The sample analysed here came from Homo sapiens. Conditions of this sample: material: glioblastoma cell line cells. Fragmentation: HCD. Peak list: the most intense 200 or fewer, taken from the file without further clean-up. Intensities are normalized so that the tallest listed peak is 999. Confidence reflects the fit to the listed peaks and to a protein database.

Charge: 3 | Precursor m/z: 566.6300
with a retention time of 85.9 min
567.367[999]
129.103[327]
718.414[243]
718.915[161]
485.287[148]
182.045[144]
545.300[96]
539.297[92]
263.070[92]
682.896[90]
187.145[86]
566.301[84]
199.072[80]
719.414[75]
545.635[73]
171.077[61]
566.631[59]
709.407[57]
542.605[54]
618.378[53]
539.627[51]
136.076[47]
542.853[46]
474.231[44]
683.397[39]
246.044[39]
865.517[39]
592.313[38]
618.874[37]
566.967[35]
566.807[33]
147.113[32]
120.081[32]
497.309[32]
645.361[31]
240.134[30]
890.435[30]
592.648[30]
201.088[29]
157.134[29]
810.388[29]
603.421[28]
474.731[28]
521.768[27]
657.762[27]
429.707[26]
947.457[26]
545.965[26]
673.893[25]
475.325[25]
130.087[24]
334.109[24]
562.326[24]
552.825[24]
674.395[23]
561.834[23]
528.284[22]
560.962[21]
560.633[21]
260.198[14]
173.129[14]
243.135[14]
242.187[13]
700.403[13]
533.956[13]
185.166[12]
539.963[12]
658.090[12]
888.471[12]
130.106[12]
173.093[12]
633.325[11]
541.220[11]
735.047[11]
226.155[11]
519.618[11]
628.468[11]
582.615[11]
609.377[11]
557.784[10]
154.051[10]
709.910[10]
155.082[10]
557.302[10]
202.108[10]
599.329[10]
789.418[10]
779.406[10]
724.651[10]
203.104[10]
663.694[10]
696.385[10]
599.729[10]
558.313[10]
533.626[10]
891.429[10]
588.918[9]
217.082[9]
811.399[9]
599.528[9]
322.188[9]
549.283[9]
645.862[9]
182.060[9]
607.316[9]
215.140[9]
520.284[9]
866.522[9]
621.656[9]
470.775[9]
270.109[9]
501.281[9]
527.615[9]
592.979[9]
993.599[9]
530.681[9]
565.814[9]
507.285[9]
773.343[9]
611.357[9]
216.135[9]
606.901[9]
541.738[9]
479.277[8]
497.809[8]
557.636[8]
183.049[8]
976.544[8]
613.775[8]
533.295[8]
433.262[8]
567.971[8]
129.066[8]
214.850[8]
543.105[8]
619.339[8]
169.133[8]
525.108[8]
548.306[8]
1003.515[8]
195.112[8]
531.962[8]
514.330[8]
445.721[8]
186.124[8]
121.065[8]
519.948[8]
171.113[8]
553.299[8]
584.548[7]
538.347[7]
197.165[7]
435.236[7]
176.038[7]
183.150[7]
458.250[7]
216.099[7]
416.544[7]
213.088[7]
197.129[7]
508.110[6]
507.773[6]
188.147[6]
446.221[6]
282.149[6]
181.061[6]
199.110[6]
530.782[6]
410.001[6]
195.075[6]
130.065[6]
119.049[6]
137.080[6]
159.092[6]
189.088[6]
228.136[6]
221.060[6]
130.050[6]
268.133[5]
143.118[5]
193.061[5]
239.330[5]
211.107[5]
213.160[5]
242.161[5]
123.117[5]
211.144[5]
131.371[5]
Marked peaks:
147.113: y(1)
260.198: y(2)
475.325: y(4)
603.421: y(5)
865.517: y(7)
433.262: y(7)²⁺
497.309: y(8)²⁺
561.834: y(9)²⁺
618.378: y(10)²⁺
682.896: y(11)²⁺
718.414: y(12)²⁺
479.277: y(12)³⁺
263.070: b(2)
334.109: b(3)
129.103: y(1)-H2O
130.087: y(1)-NH3
242.187: y(2)-H2O
552.825: y(9)-H2O²⁺
673.893: y(11)-H2O²⁺
709.407: y(12)-H2O²⁺
199.072: b(2)-CH4SO
270.109: b(3)-CH4SO
545.300: precursor-CH4SO³⁺
560.633: precursor-H2O³⁺
566.631: precursor³⁺
120.081: immonium F
497.809: y(8)²⁺ M+1
545.635: precursor-CH4SO³⁺ M+1
545.965: precursor-CH4SO³⁺ M+2
560.962: precursor-H2O³⁺ M+1
566.967: precursor³⁺ M+1
618.874: y(10)²⁺ M+1
674.395: y(11)-H2O²⁺ M+1
683.397: y(11)²⁺ M+1
709.910: y(12)-H2O²⁺ M+1
718.915: y(12)²⁺ M+1
719.414: y(12)²⁺ M+2
866.522: y(7) M+1
Proposed sequence: DM[Oxidation]AEIEKFDKSKLK (0.99)
Formula: C74H124N18O25S; Calculated mass: 1696.8706 Da; Source protein: Thymosin beta-4 (TMSB4X, P62328); Neutral mass: 1696.868 Da; Residues whose order the peaks leave open: D1-M2, F8-D9, S11-K12